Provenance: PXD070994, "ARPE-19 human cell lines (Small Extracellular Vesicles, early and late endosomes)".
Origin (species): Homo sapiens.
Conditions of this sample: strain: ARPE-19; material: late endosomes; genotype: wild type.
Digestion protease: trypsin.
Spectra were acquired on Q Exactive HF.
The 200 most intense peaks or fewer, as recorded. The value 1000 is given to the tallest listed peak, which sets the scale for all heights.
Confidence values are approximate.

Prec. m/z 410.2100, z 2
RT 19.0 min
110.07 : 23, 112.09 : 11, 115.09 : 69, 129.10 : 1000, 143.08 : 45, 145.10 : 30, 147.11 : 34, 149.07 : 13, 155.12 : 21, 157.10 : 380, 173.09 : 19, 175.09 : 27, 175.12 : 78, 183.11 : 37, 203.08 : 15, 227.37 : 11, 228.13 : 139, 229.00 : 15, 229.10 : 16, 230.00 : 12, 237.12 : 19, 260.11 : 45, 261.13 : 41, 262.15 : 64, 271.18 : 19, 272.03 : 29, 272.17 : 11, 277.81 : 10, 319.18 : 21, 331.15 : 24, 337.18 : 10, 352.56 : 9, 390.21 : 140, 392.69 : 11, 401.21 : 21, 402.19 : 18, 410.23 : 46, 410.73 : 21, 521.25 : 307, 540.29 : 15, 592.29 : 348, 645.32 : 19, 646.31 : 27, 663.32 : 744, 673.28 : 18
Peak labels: a2 (129.10); y6 (663.32); b2 (157.10); y5 (592.29); y4 (521.25); y3 (390.21); b3 (228.13); y1 (175.12); int(AA-CO) (115.09); y2 (262.15); int(MQ) (260.11); int(AA) (143.08); y4 2+ (261.13); int(AM-CO) (175.09); int(AMQ) (331.15); prec-H2O 2+ (401.21); int(AM) (203.08); Imm-R-NH3 (112.09)
Candidate peptides:
1. GVAAMQSR (0.99)
Chemical formula: C32H58N12O11S | Calculated mass: 818.4069 Da | Precursor mass error: -1.7 ppm | Share of listed intensity explained: 87% | Bonds covered: 6 of 7 | Neutral mass: 818.405 Da | Order not fixed by the main ion series: G1-V2